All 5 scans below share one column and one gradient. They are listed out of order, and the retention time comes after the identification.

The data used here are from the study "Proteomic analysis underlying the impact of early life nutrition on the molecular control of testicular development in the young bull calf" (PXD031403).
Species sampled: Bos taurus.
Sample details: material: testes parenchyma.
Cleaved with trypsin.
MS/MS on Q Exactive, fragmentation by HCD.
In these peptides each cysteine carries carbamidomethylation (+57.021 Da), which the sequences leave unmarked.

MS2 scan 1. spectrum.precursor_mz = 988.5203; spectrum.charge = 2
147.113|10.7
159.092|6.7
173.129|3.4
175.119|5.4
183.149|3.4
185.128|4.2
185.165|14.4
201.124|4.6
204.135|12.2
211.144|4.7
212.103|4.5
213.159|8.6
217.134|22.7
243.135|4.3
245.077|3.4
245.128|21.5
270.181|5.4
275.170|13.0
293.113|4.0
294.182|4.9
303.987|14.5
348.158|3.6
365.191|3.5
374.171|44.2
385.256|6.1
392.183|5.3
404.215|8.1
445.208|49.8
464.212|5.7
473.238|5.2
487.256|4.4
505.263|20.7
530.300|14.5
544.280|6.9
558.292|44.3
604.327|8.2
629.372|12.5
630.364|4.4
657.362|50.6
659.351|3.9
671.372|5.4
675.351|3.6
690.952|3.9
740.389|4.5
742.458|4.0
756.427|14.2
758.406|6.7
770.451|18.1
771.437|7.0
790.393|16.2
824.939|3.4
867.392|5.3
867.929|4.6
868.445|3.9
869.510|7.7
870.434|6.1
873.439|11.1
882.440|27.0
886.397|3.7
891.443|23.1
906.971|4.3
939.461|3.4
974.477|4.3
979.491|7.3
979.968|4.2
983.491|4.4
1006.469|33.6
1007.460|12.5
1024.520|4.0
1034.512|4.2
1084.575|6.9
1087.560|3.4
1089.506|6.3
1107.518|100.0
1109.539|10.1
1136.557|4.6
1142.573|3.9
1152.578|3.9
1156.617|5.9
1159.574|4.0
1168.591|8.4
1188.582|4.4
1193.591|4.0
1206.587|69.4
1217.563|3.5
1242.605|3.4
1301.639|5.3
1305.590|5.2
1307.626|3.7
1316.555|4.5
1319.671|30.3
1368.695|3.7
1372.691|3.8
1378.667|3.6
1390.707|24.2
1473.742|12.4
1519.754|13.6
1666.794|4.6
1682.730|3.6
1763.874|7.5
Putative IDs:
* VLPFEALVTDTGEVTEAGK 0.99
Explained peaks: 147.113 -> y1; 173.129 -> internal VT-CO; 183.149 -> internal LP-CO; 185.128 -> internal AL; 185.165 -> a2; 201.124 -> internal VT; 204.135 -> y2; 211.144 -> internal LP; 213.159 -> b2; 217.134 -> internal PF-CO; 245.128 -> internal PF; 275.170 -> y3; 348.158 -> internal FEA; 374.171 -> internal PFE; 404.215 -> y4; 445.208 -> internal PFEA; 487.256 -> y5-H2O; 505.263 -> y5; 558.292 -> internal PFEAL; 604.327 -> y6; 657.362 -> b6; 770.451 -> b7; 790.393 -> y8; 869.510 -> b8; 873.439 -> y9-H2O; 882.440 -> y17++; 891.443 -> y9; 1006.469 -> y10; 1089.506 -> y11-H2O; 1107.518 -> y11; 1188.582 -> y12-H2O; 1206.587 -> y12; 1319.671 -> y13; 1372.691 -> b13; 1390.707 -> y14; 1519.754 -> y15; 1763.874 -> y17
RT: 98.8 min

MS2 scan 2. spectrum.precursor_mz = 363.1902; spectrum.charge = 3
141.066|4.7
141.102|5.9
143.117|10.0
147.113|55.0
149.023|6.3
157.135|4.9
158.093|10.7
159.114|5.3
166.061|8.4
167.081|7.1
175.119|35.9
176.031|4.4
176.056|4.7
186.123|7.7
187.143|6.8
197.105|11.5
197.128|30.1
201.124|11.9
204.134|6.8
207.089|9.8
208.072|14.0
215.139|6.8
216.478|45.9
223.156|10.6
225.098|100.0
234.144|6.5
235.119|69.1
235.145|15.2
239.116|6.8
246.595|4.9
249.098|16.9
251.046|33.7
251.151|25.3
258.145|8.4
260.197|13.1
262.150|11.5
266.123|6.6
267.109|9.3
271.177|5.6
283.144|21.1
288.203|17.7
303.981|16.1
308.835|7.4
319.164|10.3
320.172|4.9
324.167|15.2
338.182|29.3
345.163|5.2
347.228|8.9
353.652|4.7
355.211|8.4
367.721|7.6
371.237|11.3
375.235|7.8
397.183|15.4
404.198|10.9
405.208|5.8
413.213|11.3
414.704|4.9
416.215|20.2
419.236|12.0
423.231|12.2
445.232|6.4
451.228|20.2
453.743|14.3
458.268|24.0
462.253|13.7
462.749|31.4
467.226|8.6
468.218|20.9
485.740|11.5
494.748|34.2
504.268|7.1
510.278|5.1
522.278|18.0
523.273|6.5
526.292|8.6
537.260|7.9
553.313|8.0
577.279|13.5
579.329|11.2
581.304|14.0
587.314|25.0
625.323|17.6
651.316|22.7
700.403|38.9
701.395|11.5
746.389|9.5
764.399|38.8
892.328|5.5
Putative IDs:
* VSHLESM(+15.99)LR 0.99
Explained peaks: 158.093 -> y1-NH3; 159.114 -> a2; 175.119 -> y1; 271.177 -> y2-NH3; 288.203 -> y2; 324.167 -> b3; 419.236 -> b4-H2O; 451.228 -> y7++; 462.749 -> y8-CH4SO++; 485.740 -> y8-H2O++; 494.748 -> y8++; 587.314 -> y5-CH4SO; 651.316 -> y5; 700.403 -> y6-CH4SO; 746.389 -> y6-H2O; 764.399 -> y6
RT: 26.0 min

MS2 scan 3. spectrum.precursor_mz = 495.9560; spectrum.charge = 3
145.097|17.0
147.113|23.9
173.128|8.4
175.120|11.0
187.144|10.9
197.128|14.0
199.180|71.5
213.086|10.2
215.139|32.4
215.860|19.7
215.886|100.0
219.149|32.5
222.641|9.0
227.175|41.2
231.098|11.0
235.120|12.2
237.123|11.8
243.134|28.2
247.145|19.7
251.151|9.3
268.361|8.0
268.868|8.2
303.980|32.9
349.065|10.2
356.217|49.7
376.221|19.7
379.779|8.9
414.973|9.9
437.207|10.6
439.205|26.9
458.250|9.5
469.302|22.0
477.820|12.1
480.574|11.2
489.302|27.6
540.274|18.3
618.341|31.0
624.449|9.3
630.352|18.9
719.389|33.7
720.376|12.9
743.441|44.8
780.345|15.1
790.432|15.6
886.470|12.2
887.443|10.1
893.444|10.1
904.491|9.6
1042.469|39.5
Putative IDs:
* IIELLNATELTQK 0.99
Explained peaks: 147.113 -> y1; 199.180 -> a2; 227.175 -> b2; 356.217 -> b3; 376.221 -> y3; 469.302 -> b4; 489.302 -> y4; 618.341 -> y5; 630.352 -> y11++; 719.389 -> y6; 790.432 -> y7; 886.470 -> y8-H2O; 887.443 -> y8-NH3; 904.491 -> y8
RT: 85.5 min

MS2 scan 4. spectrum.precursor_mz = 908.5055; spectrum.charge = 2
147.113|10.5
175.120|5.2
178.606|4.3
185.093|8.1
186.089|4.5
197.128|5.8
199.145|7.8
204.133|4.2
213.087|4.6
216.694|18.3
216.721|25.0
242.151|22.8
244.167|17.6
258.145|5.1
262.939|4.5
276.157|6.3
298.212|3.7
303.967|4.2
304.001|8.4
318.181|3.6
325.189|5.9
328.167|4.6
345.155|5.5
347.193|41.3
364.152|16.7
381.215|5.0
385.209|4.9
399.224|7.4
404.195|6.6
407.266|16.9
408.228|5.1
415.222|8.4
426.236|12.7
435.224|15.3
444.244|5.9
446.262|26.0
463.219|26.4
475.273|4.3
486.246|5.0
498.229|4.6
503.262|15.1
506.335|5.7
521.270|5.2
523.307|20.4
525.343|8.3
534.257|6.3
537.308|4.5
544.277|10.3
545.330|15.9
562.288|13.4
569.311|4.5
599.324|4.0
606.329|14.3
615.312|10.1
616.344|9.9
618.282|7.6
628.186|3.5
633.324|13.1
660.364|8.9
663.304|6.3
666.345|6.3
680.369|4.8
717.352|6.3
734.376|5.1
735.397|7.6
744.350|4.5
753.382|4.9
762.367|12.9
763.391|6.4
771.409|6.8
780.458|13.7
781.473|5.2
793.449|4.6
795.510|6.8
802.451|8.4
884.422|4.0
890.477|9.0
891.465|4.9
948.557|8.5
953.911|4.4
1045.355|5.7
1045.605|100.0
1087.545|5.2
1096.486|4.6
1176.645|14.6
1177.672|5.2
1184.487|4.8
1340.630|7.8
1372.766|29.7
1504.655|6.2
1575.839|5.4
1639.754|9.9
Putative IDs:
* LQTTPVMPPAPSAPLAPK 0.99
Explained peaks: 147.113 -> y1; 242.151 -> b2; 244.167 -> y2; 325.189 -> b3-H2O; 328.167 -> internal PVM; 399.224 -> internal TTPV; 426.236 -> b4-H2O; 444.244 -> b4; 521.270 -> internal PPAPSA; 523.307 -> y11++; 525.343 -> y5; 537.308 -> internal PSAPLA; 771.409 -> b7; 780.458 -> y8; 948.557 -> y10; 1045.605 -> y11; 1176.645 -> y12; 1372.766 -> y14
RT: 71.1 min

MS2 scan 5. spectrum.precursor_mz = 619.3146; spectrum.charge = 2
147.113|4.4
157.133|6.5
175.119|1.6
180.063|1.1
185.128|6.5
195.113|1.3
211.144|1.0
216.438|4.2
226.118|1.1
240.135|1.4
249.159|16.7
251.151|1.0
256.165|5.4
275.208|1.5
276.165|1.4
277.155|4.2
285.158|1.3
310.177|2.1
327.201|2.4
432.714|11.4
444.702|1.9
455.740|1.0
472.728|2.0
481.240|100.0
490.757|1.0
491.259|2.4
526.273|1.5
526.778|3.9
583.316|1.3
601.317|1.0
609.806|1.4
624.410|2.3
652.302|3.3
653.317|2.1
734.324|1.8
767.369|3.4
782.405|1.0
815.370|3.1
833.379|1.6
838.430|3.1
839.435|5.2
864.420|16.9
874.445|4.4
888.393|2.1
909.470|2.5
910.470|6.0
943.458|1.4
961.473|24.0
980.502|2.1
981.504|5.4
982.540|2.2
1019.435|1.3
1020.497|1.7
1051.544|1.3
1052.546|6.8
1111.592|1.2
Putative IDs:
* LYPPNSQQYK 0.99
Explained peaks: 147.113 -> y1; 195.113 -> internal PP; 249.159 -> a2; 277.155 -> b2; 310.177 -> y2; 432.714 -> y7++; 472.728 -> y8-NH3++; 481.240 -> y8++; 652.302 -> internal PPNSQQ; 767.369 -> y6; 864.420 -> y7; 943.458 -> y8-H2O; 961.473 -> y8
RT: 30.9 min